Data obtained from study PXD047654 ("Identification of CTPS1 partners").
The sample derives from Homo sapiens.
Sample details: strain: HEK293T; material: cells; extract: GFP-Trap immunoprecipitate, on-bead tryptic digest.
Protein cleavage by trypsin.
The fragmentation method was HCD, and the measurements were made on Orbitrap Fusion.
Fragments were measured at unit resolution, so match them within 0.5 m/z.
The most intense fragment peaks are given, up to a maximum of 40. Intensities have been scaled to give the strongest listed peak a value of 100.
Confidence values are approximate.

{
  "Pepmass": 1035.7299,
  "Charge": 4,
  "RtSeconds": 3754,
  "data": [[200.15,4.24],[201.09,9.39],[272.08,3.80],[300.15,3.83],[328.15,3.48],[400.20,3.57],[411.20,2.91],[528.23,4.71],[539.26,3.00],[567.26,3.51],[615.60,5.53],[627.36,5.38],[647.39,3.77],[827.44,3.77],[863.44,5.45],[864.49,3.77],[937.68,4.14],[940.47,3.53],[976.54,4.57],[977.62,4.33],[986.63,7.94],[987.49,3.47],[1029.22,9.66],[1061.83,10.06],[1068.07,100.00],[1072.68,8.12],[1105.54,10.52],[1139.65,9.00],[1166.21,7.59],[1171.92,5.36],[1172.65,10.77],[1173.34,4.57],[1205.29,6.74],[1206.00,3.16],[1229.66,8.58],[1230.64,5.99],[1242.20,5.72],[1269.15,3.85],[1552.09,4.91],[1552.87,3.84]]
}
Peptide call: AEAQQVEALPGPSLDQWHRS(+79.97)AGEEEDGPVLTDEQKSR
Assignment confidence: 40%
Close rivals: AEAQQVEALPGPS(+79.97)LDQWHRSAGEEEDGPVLTDEQKSR (prob. 40%); other (prob. 20%)
Observed mass: 4138.890 Da
Fragment assignments, taking the likeliest candidate: 647.39 y5, 863.44 y7, 976.54 y8, 1172.65 y10, 1229.66 y11, 1105.54 y29(3+), 201.09 b2, 272.08 b3, 400.20 b4, 528.23 b5, 627.36 b6, 827.44 b8, 940.47 b9, 1029.22 y27-H2O(3+), 1072.68 y29-H3PO4(3+), 1139.65 y31-H3PO4(3+), 1061.83 y28-H2O(3+) or y28-NH3(3+), 864.49 y7 iso1, 1230.64 y11 iso1